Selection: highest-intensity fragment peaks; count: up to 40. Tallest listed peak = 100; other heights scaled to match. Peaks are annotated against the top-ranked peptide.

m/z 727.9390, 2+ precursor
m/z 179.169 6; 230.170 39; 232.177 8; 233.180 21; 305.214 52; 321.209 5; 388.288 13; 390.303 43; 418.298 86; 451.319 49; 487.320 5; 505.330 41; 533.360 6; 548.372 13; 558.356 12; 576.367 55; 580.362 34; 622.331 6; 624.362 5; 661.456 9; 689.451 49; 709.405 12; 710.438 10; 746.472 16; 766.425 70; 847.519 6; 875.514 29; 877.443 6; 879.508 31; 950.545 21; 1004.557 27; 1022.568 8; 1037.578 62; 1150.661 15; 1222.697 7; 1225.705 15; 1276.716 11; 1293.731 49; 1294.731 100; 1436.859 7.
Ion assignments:
ion	m/z
y1	451.32
y2	580.36
y3	709.41
y4	766.43
y5	879.51
y6	950.55
y7	1037.58
b1	418.30
b2	505.33
b3	576.37
b4	689.45
b5	746.47
b6	875.51
b7	1004.56
b2-H2O	487.32
b3-H2O	558.36
a1	390.30
a3	548.37
a4	661.46
a6	847.52
whole tag	305.21
First choice: (+304.21)-ISALGEEK(+304.21) [0.99]
Modified residues: a TMTpro tag on the N-terminus and a TMTpro tag on K8 | Molecular formula: C52[13C]14H113N11[15N]4O20 | Calculated mass: 1453.8637 Da | Matched intensity: 68% | Protein's organism: Mus musculus | Precursor neutral mass: 1453.863 Da

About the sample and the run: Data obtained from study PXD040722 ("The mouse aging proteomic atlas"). Source organism: Mus musculus. Sample conditions: strain: C57BL/6J; genotype: wild type; mixed in run: ages 6, 15, 24 and 30 months. Enzyme: trypsin. Instrument | Orbitrap Fusion Lumos.